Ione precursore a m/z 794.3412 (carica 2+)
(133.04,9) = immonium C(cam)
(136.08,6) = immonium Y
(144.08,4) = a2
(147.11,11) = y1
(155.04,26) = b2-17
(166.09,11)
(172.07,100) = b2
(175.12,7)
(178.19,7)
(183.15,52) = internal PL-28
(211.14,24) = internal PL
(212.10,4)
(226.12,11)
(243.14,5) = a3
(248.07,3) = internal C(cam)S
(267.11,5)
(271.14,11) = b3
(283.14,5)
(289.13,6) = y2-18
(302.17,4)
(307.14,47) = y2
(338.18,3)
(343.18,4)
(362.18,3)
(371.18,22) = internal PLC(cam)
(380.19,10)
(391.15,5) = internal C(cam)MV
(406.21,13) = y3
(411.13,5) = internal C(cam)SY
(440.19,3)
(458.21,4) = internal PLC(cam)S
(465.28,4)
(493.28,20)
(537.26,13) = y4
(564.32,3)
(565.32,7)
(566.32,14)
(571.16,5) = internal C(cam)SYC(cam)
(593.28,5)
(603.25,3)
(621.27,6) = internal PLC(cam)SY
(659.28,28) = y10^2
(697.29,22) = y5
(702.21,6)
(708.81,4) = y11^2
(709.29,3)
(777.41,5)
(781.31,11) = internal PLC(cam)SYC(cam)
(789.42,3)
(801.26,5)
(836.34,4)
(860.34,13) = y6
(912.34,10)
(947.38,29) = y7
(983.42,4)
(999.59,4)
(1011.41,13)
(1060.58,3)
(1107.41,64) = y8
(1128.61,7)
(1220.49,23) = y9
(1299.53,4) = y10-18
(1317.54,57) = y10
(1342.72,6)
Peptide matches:
1. GNVPLC(cam)SYC(cam)MVC(cam)K, 99%
PTMs: carbamidomethylation on C6, carbamidomethylation on C9 and carbamidomethylation on C12; Error: -2.2 ppm; Bond coverage: 11 of 12; Taxon: Homo sapiens; Stretches of unproven order: G1-N2

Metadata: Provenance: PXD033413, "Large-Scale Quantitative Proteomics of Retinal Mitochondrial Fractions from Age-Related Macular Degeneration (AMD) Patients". Sample origin: Homo sapiens. Conditions of this sample: material: retinal pigment epithelium, organelle-enriched fraction; clinical group: no AMD (Minnesota Grading System stage 1). Enzyme: trypsin. Acquisition instrument: Orbitrap Fusion Lumos.